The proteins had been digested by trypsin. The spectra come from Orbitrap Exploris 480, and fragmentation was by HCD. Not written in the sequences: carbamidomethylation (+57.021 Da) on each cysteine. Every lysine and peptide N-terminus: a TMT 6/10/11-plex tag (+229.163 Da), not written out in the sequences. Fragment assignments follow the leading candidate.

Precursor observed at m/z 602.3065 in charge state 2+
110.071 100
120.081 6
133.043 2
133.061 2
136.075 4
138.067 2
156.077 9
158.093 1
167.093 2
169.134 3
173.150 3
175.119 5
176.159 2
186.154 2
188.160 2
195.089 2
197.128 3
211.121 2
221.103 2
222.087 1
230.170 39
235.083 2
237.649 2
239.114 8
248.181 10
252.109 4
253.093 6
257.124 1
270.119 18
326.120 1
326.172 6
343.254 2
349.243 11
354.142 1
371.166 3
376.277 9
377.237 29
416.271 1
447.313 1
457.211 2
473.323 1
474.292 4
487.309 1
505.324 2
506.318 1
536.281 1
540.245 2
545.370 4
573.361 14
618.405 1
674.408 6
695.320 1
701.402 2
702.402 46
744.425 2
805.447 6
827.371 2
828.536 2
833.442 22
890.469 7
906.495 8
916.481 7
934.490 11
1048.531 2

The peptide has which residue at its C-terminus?
Residue: asparagine (N).

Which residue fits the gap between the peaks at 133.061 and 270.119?
Gap of 137.058 observed, consistent with residue mass 137.059 for histidine (H).

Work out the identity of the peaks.
m/z 110.07: imm. H
m/z 702.40: b4
m/z 230.17: cleaved tag
m/z 377.24: b1
m/z 833.44: b5
m/z 270.12: y2
m/z 573.36: b3
m/z 934.49: b6
m/z 349.24: a1
m/z 239.11: TH internal
m/z 906.50: a6
m/z 916.48: b6-H2O
m/z 674.41: a4
m/z 253.09: y2-NH3
m/z 120.08: imm. F
m/z 326.17: PVE internal
m/z 805.45: a5
m/z 252.11: y2-H2O
m/z 545.37: a3
m/z 474.29: b2
m/z 169.13: PV-CO internal
m/z 197.13: PV internal
m/z 371.17: y3
m/z 827.37: y7
m/z 457.21: PVEM internal
m/z 211.12: TH-CO internal
m/z 133.06: y1
m/z 221.10: TH-H2O internal
m/z 354.14: y3-NH3
m/z 695.32: PVEMTH internal
m/z 536.28: b7++

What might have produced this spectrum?
FPVEMTHN
Probability: 0.99
Could also be: none found

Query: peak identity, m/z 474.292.
Assignment for m/z 474.292: b2, i.e. the first 2 residues (FP), charge 1+.

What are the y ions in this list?
y1, y2, y3 and y7.

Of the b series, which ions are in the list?
b1, b2, b3, b4, b5, b6 and b7.